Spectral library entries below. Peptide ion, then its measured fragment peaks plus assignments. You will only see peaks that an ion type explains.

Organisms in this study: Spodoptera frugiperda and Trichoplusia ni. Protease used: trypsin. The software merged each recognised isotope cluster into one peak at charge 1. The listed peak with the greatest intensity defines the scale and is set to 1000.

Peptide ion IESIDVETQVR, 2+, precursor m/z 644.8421
-----
1175.590,211 [y10]
1157.583,79 [y10-H2O]
1046.549,1000 [y9]
1028.547,26 [y9-H2O]
959.517,207 [y8]
846.433,779 [y7]
828.417,28 [y7-H2O]
731.406,306 [y6]
632.339,253 [y5]
503.295,135 [y4]
425.238,50 [b4-H2O]
402.246,21 [y3]
330.166,149 [b3]
316.150,43 [internal-SID]
312.155,135 [b3-H2O]
274.187,21 [y2]
243.134,264 [b2]
215.139,283 [a2]
201.124,33 [internal-SI]
175.119,80 [y1]
173.129,96 [internal-SI-CO]
-----
Probability correct: 99%

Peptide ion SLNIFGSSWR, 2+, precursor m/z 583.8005
-----
966.478,319 [y8]
852.433,255 [y7]
739.352,1000 [y6]
592.284,389 [y5]
535.263,38 [y4]
315.166,253 [b3]
228.135,35 [internal-LN]
201.124,195 [b2]
200.140,163 [internal-LN-CO]
173.129,274 [a2]
158.092,44 [y1-NH3]
120.081,40 [immonium F]
-----
Probability correct: 99%

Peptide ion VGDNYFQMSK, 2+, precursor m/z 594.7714
-----
1089.471,1000 [y9]
1072.450,158 [y9-NH3]
1032.447,278 [y8]
917.420,226 [y7]
803.376,299 [y6]
640.313,434 [y5]
493.245,218 [y4]
476.219,71 [y4-NH3]
475.235,72 [y4-H2O]
365.186,234 [y3]
234.145,85 [y2]
157.097,75 [b2]
147.113,159 [y1]
136.076,93 [immonium Y]
129.103,119 [a2]
120.081,35 [immonium F]
-----
Probability correct: 99%

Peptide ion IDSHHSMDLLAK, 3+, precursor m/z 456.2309
-----
1253.590,1000 [y11]
1235.585,246 [y11-H2O]
1036.460,250 [b9]
923.367,868 [b8]
914.477,917 [y8]
905.355,100 [b8-H2O]
777.424,473 [y7]
569.790,86 [y10^2]
526.273,145 [y9^2]
477.189,101 [internal-DSHH]
471.168,97 [internal-HSMD]
462.187,302 [b8^2]
444.321,67 [y4]
340.125,285 [internal-DSH]
334.108,78 [internal-SMD]
331.235,81 [y3]
322.116,125 [internal-DSH-H2O]
229.119,105 [b2]
225.098,359 [internal-SH]
218.150,735 [y2]
201.124,227 [a2]
200.139,104 [y2-H2O]
147.113,632 [y1]
130.086,278 [y1-NH3]
129.102,562 [y1-H2O]
-----
Probability correct: 99%